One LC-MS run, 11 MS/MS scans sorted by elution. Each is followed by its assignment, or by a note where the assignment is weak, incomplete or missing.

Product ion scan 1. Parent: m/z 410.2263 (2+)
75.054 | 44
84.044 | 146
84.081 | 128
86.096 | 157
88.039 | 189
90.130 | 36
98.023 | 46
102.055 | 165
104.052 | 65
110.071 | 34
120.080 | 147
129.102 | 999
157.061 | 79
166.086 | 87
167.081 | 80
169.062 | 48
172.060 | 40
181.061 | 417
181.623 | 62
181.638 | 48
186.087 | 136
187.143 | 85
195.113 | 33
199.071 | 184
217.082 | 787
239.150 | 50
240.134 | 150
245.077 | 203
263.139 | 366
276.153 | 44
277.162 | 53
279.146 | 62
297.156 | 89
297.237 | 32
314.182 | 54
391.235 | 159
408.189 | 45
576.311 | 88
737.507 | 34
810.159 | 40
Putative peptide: no reliable match
Measured neutral mass: 818.438 Da

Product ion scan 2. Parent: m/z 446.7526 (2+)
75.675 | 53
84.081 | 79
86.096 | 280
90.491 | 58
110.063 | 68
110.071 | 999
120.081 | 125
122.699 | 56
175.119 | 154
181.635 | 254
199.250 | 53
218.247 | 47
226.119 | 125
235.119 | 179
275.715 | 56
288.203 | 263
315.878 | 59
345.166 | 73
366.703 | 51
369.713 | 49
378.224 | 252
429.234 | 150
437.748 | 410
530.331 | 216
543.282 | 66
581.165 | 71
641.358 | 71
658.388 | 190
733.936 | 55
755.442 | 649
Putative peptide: HPQLELR (0.80); something unlisted (0.20)
Measured neutral mass: 891.491 Da
Ions assigned: 110.071 H immonium; 755.442 y6; 437.748 parent-18^2; 86.096 L/I immonium; 288.203 y2; 378.224 y6^2; 530.331 y4; 658.388 y5; 235.119 b2; 175.119 y1; 226.119 int PQ; 345.166 b3-18; 641.358 y5-17; 369.713 y6-17^2

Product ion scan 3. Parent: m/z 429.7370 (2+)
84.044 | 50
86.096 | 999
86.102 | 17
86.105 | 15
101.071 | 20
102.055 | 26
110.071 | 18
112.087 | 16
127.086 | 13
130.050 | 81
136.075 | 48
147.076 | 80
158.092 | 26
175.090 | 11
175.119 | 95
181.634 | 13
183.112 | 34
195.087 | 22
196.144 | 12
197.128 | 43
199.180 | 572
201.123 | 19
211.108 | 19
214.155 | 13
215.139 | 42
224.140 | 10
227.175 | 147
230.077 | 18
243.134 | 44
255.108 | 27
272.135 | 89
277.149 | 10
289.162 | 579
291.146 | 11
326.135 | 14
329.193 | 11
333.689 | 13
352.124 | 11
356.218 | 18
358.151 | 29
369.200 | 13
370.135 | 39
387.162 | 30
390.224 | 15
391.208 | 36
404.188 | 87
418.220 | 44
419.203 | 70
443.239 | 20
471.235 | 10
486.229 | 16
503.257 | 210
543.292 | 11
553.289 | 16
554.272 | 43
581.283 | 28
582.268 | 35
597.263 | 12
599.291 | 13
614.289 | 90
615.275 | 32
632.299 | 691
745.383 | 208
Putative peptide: LLEVDNR (0.45); LIEVDNR (0.45)
Leucine and isoleucine cannot be told apart here.
Measured neutral mass: 857.459 Da
Ions assigned for the first candidate: 86.096 L/I immonium; 632.299 y5; 289.162 y2; 199.180 a2; 503.257 y4; 745.383 y6; 227.175 b2; 175.119 y1; 614.289 y5-18; 272.135 y2-17; 404.188 y3; 84.044 E-18 immonium; 243.134 int LE; 215.139 int LE-28; 615.275 y5-17; 387.162 y3-17; 102.055 E immonium; 158.092 y1-17; 356.218 b3; 230.077 int DN; 486.229 y4-17; 112.087 R-17 immonium

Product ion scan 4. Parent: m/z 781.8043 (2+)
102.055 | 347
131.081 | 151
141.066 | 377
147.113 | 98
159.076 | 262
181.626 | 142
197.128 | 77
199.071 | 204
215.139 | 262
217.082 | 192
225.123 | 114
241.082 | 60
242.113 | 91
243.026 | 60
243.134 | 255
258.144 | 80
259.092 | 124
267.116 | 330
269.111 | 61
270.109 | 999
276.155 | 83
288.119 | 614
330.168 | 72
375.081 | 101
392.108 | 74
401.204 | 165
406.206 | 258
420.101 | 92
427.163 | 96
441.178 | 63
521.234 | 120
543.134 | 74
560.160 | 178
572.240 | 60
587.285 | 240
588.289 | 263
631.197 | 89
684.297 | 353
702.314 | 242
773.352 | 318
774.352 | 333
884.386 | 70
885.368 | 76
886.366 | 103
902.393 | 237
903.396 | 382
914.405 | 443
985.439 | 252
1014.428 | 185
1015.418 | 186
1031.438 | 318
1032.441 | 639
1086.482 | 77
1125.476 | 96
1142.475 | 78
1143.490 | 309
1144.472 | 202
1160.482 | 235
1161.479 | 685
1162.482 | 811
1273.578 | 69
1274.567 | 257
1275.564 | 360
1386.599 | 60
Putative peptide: unknown
Measured neutral mass: 1561.594 Da

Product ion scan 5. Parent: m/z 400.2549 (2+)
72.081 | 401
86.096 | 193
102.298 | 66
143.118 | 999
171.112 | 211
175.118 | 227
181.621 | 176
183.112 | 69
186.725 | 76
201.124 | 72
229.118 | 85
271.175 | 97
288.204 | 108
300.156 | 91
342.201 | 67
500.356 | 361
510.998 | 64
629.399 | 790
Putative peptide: AVEVLLR (0.65); something unlisted (0.35)
Measured neutral mass: 798.495 Da
Ions assigned: 143.118 a2; 629.399 y5; 72.081 V immonium; 500.356 y4; 175.118 y1; 171.112 b2; 86.096 L/I immonium; 288.204 y2; 271.175 y2-17; 300.156 b3; 229.118 int VE; 201.124 int VE-28; 342.201 int EVL

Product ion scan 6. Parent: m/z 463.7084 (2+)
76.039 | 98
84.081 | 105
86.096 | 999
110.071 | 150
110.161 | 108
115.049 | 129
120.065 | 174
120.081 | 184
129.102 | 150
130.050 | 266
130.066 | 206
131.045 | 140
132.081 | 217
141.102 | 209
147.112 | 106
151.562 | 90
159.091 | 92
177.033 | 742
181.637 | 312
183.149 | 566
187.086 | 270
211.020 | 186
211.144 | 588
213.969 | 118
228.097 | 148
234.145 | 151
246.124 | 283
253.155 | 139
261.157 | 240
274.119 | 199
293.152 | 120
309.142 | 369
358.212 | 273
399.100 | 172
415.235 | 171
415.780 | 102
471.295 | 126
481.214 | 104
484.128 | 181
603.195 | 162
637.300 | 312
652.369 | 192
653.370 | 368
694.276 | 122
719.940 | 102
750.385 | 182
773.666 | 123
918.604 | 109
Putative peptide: not identified
Measured neutral mass: 925.402 Da

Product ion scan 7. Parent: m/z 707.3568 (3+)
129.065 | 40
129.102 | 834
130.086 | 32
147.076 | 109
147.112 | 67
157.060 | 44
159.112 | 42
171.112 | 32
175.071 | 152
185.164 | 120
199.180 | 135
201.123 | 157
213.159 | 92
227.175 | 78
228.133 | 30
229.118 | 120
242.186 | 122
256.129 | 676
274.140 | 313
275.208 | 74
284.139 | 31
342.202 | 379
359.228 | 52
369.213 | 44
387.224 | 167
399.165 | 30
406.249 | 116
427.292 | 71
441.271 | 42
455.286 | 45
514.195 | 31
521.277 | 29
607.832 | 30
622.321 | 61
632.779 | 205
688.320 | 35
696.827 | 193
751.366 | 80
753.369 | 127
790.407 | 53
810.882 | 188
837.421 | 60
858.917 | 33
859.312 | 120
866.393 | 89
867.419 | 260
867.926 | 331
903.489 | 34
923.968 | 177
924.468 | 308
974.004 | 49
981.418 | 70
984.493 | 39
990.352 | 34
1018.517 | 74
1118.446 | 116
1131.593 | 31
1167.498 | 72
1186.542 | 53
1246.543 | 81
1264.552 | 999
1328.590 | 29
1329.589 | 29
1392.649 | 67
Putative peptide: SSVLIDIKPWDDETDMKK (0.95)
Calculated monoisotopic mass: 2119.0507 Da
Precursor error: -1.0 ppm
Measured neutral mass: 2119.049 Da
Ions assigned: 1264.552 y10; 129.102 y1-18; 256.129 b3-18; 342.202 int LID; 867.926 y14^2 M+1; 274.140 b3; 924.468 y15^2 M+1; 867.419 y14^2; 632.779 y10^2; 696.827 y11^2; 810.882 y13^2; 923.968 y15^2; 387.224 b4; 201.123 int ID-28; 175.071 b2; 199.180 int LI-28; 753.369 y12^2; 242.186 int IK; 185.164 int VL-28; 229.118 int ID; 406.249 y3; 147.076 a2; 213.159 int VL; 866.393 y7; 1246.543 y10-18; 751.366 y6; 227.175 int LI; 275.208 y2; 1167.498 y9; 981.418 y8; 147.112 y1; 1392.649 y11; 622.321 y5; 359.228 a4; 455.286 int LIDI; 369.213 b4-18; 157.060 b2-18; 441.271 int VLID; 688.320 y11-17^2; 858.917 y14-17^2; 130.086 y1-17; 284.139 int PW; 514.195 int PWDD; 399.165 int PWD; 521.277 y4

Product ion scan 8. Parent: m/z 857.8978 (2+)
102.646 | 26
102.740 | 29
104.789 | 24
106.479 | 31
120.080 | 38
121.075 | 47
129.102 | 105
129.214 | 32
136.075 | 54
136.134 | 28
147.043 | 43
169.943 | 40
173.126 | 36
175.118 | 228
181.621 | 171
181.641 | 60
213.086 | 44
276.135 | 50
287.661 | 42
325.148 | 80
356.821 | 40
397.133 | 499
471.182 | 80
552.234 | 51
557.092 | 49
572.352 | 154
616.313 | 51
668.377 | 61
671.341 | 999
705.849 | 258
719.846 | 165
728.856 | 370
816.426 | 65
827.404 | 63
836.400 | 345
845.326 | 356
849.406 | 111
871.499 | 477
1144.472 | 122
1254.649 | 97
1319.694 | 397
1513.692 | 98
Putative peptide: no peptide assigned
Measured neutral mass: 1713.781 Da

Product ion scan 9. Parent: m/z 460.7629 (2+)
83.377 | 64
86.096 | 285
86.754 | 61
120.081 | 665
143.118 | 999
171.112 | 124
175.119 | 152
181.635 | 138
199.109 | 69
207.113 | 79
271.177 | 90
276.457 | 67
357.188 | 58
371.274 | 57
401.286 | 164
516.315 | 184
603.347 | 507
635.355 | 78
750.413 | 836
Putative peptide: VAFDSLLR (0.70); something unlisted (0.30)
Measured neutral mass: 919.511 Da
Ions assigned: 143.118 a2; 750.413 y6; 120.081 F immonium; 603.347 y5; 86.096 L/I immonium; 401.286 y3; 175.119 y1; 171.112 b2; 271.177 y2-17

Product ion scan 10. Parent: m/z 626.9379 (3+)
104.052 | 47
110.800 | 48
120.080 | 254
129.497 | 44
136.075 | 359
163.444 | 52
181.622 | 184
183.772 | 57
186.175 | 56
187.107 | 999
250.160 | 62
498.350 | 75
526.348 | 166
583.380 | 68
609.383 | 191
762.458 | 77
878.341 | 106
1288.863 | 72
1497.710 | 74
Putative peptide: unassigned
Measured neutral mass: 1877.792 Da

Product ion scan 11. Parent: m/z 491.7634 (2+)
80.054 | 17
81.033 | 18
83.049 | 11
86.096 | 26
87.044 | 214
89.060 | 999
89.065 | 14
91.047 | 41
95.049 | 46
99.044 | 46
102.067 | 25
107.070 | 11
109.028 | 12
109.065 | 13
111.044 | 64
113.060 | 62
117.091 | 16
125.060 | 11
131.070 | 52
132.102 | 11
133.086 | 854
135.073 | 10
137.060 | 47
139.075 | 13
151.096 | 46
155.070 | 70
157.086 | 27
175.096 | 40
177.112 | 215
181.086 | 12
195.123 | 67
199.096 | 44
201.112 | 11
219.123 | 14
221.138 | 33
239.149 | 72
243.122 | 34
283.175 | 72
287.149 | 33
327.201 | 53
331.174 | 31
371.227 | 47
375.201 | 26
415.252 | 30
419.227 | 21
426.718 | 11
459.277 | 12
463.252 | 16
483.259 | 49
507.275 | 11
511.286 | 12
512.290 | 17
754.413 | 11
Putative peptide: no confident match
Measured neutral mass: 981.512 Da

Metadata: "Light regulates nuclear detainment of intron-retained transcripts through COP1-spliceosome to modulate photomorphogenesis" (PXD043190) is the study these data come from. Sample species: Arabidopsis thaliana. Conditions of this sample: genotype: DCS2 overexpression (YFP tag); treatment: immunoprecipitation bait DCS2 (YFP tag). Proteins were proteolysed with trypsin. Spectra were acquired by HCD fragmentation; the instrument was Orbitrap Fusion.